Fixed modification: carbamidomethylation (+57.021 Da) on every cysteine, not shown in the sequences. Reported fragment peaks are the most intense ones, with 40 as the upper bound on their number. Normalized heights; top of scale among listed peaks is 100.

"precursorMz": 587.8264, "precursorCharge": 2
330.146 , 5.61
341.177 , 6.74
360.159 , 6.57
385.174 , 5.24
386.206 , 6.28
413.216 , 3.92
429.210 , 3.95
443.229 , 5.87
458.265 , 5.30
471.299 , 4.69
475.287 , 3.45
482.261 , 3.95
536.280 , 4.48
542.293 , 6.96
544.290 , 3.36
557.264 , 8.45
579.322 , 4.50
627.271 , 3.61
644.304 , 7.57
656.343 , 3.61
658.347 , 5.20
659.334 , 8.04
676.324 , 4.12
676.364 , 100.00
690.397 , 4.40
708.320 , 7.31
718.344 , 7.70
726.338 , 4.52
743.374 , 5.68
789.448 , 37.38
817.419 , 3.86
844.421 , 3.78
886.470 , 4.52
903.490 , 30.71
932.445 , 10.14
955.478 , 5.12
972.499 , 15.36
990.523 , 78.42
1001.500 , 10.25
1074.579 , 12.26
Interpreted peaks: 386.21 b4, 429.21 int(NISN), 443.23 int(ISNQ), 458.27 y4-NH3, 475.29 y4, 482.26 b5-NH3, 658.35 y6-H2O, 659.33 y6-NH3, 676.36 y6, 789.45 y7, 886.47 y8-NH3, 903.49 y8, 990.52 y9
Candidate: ALSNISNQVTK, 0.99
Monoisotopic mass: 1173.6354 Da
Intensity explained: 63%
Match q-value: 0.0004
Protein match: PX domain-containing protein (XAT740_LOCUS56537, A0A816F8S6)
Location: 280-290
Observed mass: 1173.638 Da
Stretches of unproven order: A1-L2, S6-N7, Q8-K11

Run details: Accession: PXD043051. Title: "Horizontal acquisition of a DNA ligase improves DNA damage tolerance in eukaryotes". Taxon: Adineta vaga. Sample conditions: material: whole animal soluble protein extract. Digestion was done with trypsin. The spectra were recorded on timsTOF Pro.